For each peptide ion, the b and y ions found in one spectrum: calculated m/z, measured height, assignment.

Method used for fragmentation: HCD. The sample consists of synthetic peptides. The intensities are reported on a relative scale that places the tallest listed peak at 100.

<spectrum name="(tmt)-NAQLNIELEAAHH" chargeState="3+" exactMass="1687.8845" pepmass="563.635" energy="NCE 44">
<masses>156.077 293.136 344.213 364.173 415.250 435.210 543.309 564.253 656.393 677.337 770.436 806.379 883.520 1012.562</masses>
<heights>50 13 34 6 56 8 100 5 25 4 28 2 2 1</heights>
<ion>"y1" "y2" "b1" "y3" "b2" "y4" "b3" "y5" "b4" "y6" "b5" "y7" "b6" "b7"</ion>
</spectrum>

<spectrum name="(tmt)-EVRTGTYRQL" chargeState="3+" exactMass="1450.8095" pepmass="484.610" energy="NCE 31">
<masses>132.102 307.695 359.213 386.729 437.253 458.281 518.785 547.309 579.325 596.835 680.373 737.394 838.442</masses>
<heights>6 32 58 6 16 10 26 100 10 19 19 19 19</heights>
<ion>"y1" "b3++" "b1" "b5++" "b6++" "b2" "b7++" "y9++" "y4" "b8++" "y5" "y6" "y7"</ion>
</spectrum>

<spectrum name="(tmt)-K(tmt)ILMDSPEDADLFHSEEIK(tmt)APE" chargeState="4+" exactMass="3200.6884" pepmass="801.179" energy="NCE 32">
<masses>245.113 407.302 472.822 530.335 573.852 634.838 673.408 686.899 691.036 720.047 744.413 763.061 764.914 786.492 806.075 837.445 843.770 893.987 915.535 967.521 986.535 1044.578 1072.023 1131.609</masses>
<heights>13 13 7 47 13 33 20 7 27 27 27 13 13 13 27 100 13 47 13 33 7 13 7 33</heights>
<ion>"y2" "b3++" "b4++" "b5++" "b6++" "y9++" "y4" "b8++" "b14+++" "b15+++" "b9++" "b16+++" "y11++" "y5" "b17+++" "b11++" "b18+++" "b12++" "y6" "b13++" "b20+++" "y7" "y17++" "y8"</ion>
</spectrum>

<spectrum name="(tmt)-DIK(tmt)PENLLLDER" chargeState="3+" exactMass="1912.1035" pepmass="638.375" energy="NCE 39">
<masses>175.119 304.162 345.197 408.273 419.188 456.800 458.281 521.321 532.273 578.342 634.884 645.357 691.426 728.422 747.968 758.441 784.964 805.482 815.539 870.003 872.484 1098.579</masses>
<heights>23 100 15 15 2 1 5 8 2 23 23 2 12 2 4 1 5 26 2 3 3 7</heights>
<ion>"y1" "y2" "b1" "b3++" "y3" "b4++" "b2" "b5++" "y4" "b6++" "b7++" "y5" "b8++" "y10++" "b9++" "y6" "y11++" "b10++" "b3" "b11++" "y7" "y9"</ion>
</spectrum>

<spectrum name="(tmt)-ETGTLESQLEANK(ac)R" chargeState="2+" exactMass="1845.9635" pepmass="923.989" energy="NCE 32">
<masses>175.119 345.224 359.213 459.267 460.260 517.282 530.305 618.330 659.347 731.414 772.431 836.933 860.456 900.490 947.488 987.522 1075.547 1116.564 1188.631 1229.648 1317.674 1330.696 1387.718 1388.711 1488.765 1502.754 1672.859</masses>
<heights>54 14 100 10 39 20 64 42 14 32 15 4 44 9 15 43 24 18 14 13 16 6 14 18 19 3 3</heights>
<ion>"y1" "y2" "b1" "y3" "b2" "b3" "y4" "b4" "y5" "b5" "y6" "b13++" "b6" "y7" "b7" "y8" "b8" "y9" "b9" "y10" "b10" "y11" "y12" "b11" "y13" "b12" "b13"</ion>
</spectrum>

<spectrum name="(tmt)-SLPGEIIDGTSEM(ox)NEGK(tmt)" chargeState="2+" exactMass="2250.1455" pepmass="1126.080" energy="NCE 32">
<masses>317.202 376.276 430.286 433.297 562.340 584.361 676.383 713.403 823.418 826.487 911.441 939.571 1039.493 1054.598 1111.620 1197.562 1312.589 1425.673 1428.742 1821.874</masses>
<heights>42 13 100 32 5 5 11 29 5 21 8 16 5 47 5 24 8 3 3 3</heights>
<ion>"b1" "y1" "b2" "y2" "y3" "b4" "y4" "b5" "y5" "b6" "y15++" "b7" "y7" "b8" "b9" "y9" "y10" "y11" "b12" "y15"</ion>
</spectrum>